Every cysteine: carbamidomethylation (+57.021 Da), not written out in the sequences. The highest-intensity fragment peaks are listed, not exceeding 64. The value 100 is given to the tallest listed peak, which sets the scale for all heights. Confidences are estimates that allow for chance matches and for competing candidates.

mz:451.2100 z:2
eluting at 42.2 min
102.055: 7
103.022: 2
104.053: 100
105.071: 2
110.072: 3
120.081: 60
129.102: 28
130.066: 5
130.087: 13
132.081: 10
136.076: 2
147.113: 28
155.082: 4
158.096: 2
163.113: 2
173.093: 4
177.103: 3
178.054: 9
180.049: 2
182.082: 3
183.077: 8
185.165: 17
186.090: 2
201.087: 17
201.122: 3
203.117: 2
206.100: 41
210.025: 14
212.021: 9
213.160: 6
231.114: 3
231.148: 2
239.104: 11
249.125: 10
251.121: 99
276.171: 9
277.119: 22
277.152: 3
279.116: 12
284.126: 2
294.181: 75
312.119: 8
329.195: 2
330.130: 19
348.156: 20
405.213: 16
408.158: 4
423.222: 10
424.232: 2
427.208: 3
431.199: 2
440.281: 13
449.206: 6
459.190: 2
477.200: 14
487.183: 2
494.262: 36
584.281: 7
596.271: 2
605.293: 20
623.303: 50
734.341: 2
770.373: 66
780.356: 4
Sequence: MFEAEFK
Confidence: 0.99
Mods: none; Monoisotopic mass: 900.4051 Da; Matched intensity: 79%; Cleavages seen: 6 of 6; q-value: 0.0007; Residues whose order the peaks leave open: none
Fragment matches: y(1) (147.113); y(2) (294.181); y(3) (423.222); y(4) (494.262); y(5) (623.303); y(6) (770.373); b(2) (279.116); b(3) (408.158); y(1)-H2O (129.102); y(1)-NH3 (130.087); y(2)-H2O (276.171); y(2)-NH3 (277.152); y(3)-H2O (405.213); y(5)-H2O (605.293); a(2) (251.121); EA-CO internal (173.093); EA-H2O internal (183.077); EA internal (201.087); FE-CO internal (249.125); FE internal (277.119); EAE-H2O internal (312.119); EAE internal (330.130); FEA internal (348.156); FEAE internal (477.200); E immonium (102.055); M immonium (104.053); F immonium (120.081)

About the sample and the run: Cleavage enzyme: trypsin. The spectra come from Q Exactive, and fragmentation was by HCD.